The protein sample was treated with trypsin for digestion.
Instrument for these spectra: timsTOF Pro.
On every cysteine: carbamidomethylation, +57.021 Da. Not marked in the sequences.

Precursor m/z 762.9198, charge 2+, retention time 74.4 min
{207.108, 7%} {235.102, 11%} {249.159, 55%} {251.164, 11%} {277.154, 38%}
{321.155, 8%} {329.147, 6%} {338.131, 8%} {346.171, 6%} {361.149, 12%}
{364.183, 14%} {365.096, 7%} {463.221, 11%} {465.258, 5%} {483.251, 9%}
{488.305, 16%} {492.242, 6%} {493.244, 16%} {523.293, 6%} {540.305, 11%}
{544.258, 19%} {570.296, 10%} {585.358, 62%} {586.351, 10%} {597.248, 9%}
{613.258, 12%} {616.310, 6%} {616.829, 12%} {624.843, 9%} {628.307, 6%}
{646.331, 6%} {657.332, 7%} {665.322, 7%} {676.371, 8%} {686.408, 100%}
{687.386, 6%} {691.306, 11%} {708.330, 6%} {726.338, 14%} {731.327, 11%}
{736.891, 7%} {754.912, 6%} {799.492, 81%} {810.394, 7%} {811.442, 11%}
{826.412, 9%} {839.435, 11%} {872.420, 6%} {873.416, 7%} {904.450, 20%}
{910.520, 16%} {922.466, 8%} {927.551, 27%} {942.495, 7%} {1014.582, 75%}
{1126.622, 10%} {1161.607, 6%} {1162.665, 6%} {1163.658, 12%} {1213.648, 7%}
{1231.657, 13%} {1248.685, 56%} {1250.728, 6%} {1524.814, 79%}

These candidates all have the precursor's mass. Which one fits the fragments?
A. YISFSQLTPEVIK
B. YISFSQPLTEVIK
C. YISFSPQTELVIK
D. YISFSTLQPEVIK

YISFSQLTPEVIK, listed as A.

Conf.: very high, 99%
Identified fragments: 249.159 = a2, 277.154 = b2, 346.171 = b3-H2O, 364.183 = b3, 488.305 = y4, 493.244 = b4-H2O, 585.358 = y5, 624.843 = y11 2+, 686.408 = y6, 708.330 = b6-H2O, 726.338 = b6, 799.492 = y7, 839.435 = b7, 910.520 = y8-NH3, 922.466 = b8-H2O, 927.551 = y8, 1014.582 = y9, 1231.657 = y11-NH3, 1248.685 = y11